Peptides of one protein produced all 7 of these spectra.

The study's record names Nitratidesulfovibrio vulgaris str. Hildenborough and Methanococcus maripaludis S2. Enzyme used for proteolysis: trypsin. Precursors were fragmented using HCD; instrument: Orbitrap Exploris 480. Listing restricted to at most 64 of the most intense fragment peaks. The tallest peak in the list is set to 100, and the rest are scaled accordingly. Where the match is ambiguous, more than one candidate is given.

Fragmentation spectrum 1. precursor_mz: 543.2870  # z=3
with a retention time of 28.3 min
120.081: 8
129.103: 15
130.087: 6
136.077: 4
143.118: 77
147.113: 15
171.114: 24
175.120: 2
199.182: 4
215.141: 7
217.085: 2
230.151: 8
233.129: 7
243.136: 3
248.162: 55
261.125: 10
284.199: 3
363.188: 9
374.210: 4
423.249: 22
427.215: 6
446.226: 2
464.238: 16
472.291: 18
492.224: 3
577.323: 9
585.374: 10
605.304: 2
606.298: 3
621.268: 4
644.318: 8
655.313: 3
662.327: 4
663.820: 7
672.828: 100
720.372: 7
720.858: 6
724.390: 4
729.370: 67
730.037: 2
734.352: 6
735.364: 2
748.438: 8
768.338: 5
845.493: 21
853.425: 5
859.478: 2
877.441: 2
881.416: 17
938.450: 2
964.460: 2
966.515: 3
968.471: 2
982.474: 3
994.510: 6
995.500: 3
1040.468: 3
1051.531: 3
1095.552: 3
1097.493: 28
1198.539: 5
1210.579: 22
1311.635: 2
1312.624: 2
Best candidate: GLIGYRDEFLTDTK, near certain
What each peak is: 120.081 [Imm-F]; 129.103 [y1-H2O+]; 130.087 [y1-NH3+]; 136.077 [Imm-Y]; 143.118 [a2+]; 147.113 [y1+]; 171.114 [b2+]; 215.141 [LT internal]; 217.085 [TD internal]; 230.151 [y2-H2O+]; 248.162 [y2+]; 284.199 [b3+]; 363.188 [y3+]; 427.215 [y7++]; 446.226 [y4-H2O+]; 464.238 [y4+]; 492.224 [GYRD internal]; 577.323 [y5+]; 644.318 [y10++]; 663.820 [y11-H2O++]; 672.828 [y11++]; 720.372 [y12-H2O++]; 720.858 [y12-NH3++]; 724.390 [y6+]; 729.370 [y12++]; 853.425 [y7+]; 968.471 [y8+]; 1051.531 [b9+]

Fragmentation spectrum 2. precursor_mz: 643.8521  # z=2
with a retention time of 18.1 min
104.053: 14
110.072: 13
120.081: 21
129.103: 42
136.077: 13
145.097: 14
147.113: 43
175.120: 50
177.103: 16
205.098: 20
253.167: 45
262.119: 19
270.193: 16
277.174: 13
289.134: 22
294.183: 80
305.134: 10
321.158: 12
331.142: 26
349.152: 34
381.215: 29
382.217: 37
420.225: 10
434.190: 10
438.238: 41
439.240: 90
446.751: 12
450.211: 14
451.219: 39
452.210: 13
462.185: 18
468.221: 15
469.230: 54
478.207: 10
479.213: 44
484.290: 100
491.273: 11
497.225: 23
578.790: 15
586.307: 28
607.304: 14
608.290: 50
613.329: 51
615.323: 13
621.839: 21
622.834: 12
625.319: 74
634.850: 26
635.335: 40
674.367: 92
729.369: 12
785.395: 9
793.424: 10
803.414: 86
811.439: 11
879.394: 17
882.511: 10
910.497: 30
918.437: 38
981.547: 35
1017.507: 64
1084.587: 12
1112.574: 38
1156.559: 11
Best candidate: IRVDEPTVAMR, near certain
What each peak is: 104.053 [Imm-M]; 175.120 [y1+]; 253.167 [b2-NH3+]; 270.193 [b2+]; 289.134 [y2-NH3+]; 446.751 [b8-H2O++]; 484.290 [b4+]; 491.273 [b9++]; 578.790 [y10-NH3++]; 613.329 [b5+]; 634.850 [precursor-H2O++]; 635.335 [precursor-NH3++]; 674.367 [y6+]; 785.395 [y7-H2O+]; 793.424 [b7-H2O+]; 803.414 [y7+]; 811.439 [b7+]; 882.511 [a8+]; 910.497 [b8+]; 918.437 [y8+]; 981.547 [b9+]; 1017.507 [y9+]; 1084.587 [a10+]; 1112.574 [b10+]; 1156.559 [y10-NH3+]

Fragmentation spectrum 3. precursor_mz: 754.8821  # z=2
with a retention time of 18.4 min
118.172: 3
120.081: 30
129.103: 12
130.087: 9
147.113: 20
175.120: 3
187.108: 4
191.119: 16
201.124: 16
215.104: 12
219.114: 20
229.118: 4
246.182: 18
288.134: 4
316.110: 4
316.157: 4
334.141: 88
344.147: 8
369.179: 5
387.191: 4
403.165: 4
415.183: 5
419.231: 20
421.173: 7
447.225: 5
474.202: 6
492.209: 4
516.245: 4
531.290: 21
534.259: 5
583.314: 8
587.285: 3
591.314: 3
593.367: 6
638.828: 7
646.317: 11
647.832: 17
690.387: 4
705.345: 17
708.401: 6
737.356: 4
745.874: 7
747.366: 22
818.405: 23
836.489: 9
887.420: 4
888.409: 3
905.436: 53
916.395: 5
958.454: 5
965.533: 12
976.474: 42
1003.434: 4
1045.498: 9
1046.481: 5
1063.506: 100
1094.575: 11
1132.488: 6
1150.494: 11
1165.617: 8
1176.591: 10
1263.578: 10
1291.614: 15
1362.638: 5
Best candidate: VDEAEEKDSFIVK, near certain
What each peak is: 120.081 [Imm-F]; 129.103 [y1-H2O+]; 130.087 [y1-NH3+]; 147.113 [y1+]; 187.108 [a2+]; 215.104 [b2+]; 246.182 [y2+]; 344.147 [b3+]; 387.191 [a4+]; 415.183 [b4+]; 583.314 [y10++]; 593.367 [y5+]; 638.828 [y11-H2O++]; 647.832 [y11++]; 690.387 [y6-H2O+]; 705.345 [y12++]; 708.401 [y6+]; 745.874 [precursor-H2O++]; 836.489 [y7+]; 916.395 [b8+]; 965.533 [y8+]; 1003.434 [b9+]; 1094.575 [y9+]; 1132.488 [b10-H2O+]; 1150.494 [b10+]; 1165.617 [y10+]; 1263.578 [b11+]; 1362.638 [b12+]
Probable second peptide in the scan: FADISASATDGNNVK, charge 2, m/z 755.37; its peaks: 219.114 [b2+]; 334.141 [b3+]; 447.225 [b4+]; 531.290 [y5+]; 534.259 [b5+]; 646.317 [y6+]; 747.366 [y7+]; 818.405 [y8+]; 905.436 [y9+]; 976.474 [y10+]; 1063.506 [y11+]; 1176.591 [y12+]; 1291.614 [y13+]

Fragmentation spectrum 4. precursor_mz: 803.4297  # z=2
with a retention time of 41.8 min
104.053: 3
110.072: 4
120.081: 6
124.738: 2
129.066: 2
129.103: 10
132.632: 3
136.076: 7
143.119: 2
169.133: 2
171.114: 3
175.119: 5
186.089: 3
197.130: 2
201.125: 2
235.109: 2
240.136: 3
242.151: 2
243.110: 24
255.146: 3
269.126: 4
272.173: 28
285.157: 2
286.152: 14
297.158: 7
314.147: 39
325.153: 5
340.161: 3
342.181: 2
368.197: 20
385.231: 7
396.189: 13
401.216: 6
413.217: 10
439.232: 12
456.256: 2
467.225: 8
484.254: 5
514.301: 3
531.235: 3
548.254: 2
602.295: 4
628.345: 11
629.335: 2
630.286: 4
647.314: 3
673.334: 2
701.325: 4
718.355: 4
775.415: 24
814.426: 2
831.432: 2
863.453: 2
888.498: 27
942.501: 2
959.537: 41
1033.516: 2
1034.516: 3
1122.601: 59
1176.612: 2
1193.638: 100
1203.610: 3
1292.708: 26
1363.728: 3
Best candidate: AGNAVAYALFNLEPR, near certain
What each peak is: 120.081 [Imm-F]; 129.066 [b2+]; 136.076 [Imm-Y]; 143.119 [AV-CO internal]; 171.114 [AV internal]; 175.119 [y1+]; 186.089 [NA internal]; 235.109 [AY internal]; 242.151 [AVA internal]; 243.110 [b3+]; 255.146 [y2-NH3+]; 272.173 [y2+]; 285.157 [NAV internal]; 286.152 [a4+]; 314.147 [b4+]; 342.181 [GNAV internal]; 396.189 [b5-NH3+]; 401.216 [y3+]; 413.217 [b5+]; 456.256 [a6+]; 467.225 [b6-NH3+]; 484.254 [b6+]; 514.301 [y4+]; 628.345 [y5+]; 630.286 [b7-NH3+]; 647.314 [b7+]; 701.325 [b8-NH3+]; 718.355 [b8+]; 775.415 [y6+]; 888.498 [y7+]; 942.501 [y8-NH3+]; 959.537 [y8+]; 1122.601 [y9+]; 1176.612 [y10-NH3+]; 1193.638 [y10+]; 1292.708 [y11+]

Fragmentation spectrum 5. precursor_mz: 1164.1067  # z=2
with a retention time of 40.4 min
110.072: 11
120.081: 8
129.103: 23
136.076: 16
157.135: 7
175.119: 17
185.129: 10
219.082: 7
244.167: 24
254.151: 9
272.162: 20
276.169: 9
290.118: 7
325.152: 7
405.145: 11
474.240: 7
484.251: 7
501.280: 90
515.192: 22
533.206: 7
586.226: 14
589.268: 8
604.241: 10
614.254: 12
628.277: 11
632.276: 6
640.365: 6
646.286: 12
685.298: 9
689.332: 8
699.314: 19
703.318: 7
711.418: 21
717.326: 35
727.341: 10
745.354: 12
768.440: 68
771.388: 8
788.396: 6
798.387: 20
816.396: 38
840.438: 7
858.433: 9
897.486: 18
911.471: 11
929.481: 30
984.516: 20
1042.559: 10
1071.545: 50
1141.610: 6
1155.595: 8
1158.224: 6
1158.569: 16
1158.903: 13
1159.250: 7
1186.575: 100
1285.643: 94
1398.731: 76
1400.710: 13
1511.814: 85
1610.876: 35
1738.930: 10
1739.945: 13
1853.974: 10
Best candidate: ALSMADGAVLLVDSSEGPLPQTR, near certain
What each peak is: 157.135 [a2+]; 175.119 [y1+]; 185.129 [b2+]; 219.082 [SM internal]; 244.167 [a3+]; 254.151 [b3-H2O+]; 272.162 [b3+]; 276.169 [y2+]; 290.118 [SMA internal]; 405.145 [SMAD internal]; 474.240 [b5+]; 484.251 [y4-NH3+]; 501.280 [y4+]; 589.268 [b6+]; 628.277 [b7-H2O+]; 646.286 [b7+]; 689.332 [a8+]; 699.314 [b8-H2O+]; 711.418 [y6+]; 717.326 [b8+]; 768.440 [y7+]; 788.396 [a9+]; 798.387 [b9-H2O+]; 816.396 [b9+]; 897.486 [y8+]; 911.471 [b10-H2O+]; 929.481 [b10+]; 984.516 [y9+]; 1042.559 [b11+]; 1071.545 [y10+]; 1155.595 [precursor-NH3++]; 1186.575 [y11+]; 1285.643 [y12+]; 1398.731 [y13+]; 1511.814 [y14+]; 1610.876 [y15+]; 1738.930 [y17+]; 1739.945 [y17+ iso1]; 1853.974 [y18+]

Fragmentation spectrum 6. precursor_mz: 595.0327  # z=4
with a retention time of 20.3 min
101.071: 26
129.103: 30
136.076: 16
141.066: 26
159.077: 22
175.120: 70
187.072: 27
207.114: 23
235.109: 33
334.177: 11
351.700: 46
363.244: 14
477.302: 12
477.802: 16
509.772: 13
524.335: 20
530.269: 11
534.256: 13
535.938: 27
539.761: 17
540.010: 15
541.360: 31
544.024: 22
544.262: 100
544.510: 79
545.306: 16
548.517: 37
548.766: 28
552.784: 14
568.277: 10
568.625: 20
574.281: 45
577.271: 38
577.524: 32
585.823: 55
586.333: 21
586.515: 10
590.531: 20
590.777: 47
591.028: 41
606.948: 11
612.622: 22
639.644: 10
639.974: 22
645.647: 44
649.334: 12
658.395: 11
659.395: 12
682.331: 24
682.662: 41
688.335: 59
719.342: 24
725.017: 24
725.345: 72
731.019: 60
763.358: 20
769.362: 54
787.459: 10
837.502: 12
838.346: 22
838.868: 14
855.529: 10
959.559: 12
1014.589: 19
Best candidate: ADQQVDDRVMDRMDLERER, near certain
What each peak is: 101.071 [Imm-Q]; 159.077 [a2+]; 175.120 [y1+]; 187.072 [b2+]; 351.700 [y5++]; 535.938 [y12+++]; 548.517 [y17++++]; 548.766 [y17++++ iso1]; 552.784 [y8++]; 574.281 [y13+++]; 577.271 [y18++++]; 577.524 [y18++++ iso1]; 590.531 [precursor-H2O++++]; 590.777 [precursor-NH3++++]; 591.028 [precursor-NH3++++ iso1]; 612.622 [y14+++]; 645.647 [y15+++]; 688.335 [y16+++]; 731.019 [y17+++]; 769.362 [y18+++]

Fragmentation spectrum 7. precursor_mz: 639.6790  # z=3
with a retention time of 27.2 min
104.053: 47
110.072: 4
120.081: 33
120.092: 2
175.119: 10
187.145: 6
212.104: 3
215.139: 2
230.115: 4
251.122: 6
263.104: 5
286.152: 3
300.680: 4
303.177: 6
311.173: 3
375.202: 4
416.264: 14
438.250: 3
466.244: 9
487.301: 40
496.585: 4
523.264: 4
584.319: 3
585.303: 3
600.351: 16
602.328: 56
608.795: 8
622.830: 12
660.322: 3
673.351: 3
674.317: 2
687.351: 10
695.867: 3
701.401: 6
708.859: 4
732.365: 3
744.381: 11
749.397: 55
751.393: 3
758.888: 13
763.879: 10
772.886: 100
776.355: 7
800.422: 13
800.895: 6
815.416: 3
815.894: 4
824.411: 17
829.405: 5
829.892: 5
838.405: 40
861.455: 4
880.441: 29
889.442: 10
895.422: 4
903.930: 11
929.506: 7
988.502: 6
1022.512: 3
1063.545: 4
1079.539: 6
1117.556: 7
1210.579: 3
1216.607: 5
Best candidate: FVREDELVEVTPQSIR, near certain
What each peak is: 120.081 [Imm-F]; 175.119 [y1+]; 300.680 [y5++]; 600.351 [y5+]; 701.401 [y6+]; 776.355 [b6+]; 815.416 [b14++]; 861.455 [a7+]; 889.442 [b7+]; 929.506 [y8+]; 988.502 [b8+]; 1117.556 [b9+]; 1216.607 [b10+]
Probable second peptide in the scan: GATVHGHSLRLDENGMMFDALQR, charge 4, m/z 639.57; its peaks: 230.115 [b3+]; 303.177 [y2+]; 416.264 [y3+]; 466.244 [b5+]; 487.301 [y4+]; 523.264 [b6+]; 602.328 [y5+]; 660.322 [b7+]; 749.397 [y6+]; 880.441 [y7+]

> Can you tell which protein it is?
Large ribosomal subunit assembly factor BipA (typA, Q729W6, Nitratidesulfovibrio vulgaris).

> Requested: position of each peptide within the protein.
ADQQVDDRVMDRMDLERER (39-57), ALSMADGAVLLVDSSEGPLPQTR (93-115), IRVDEPTVAMR (305-315), VDEAEEKDSFIVK (352-364), GLIGYRDEFLTDTK (452-465), AGNAVAYALFNLEPR (497-511), FVREDELVEVTPQSIR (575-590).

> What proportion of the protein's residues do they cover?
The coverage comes to 111 of 613 residues, or 18%.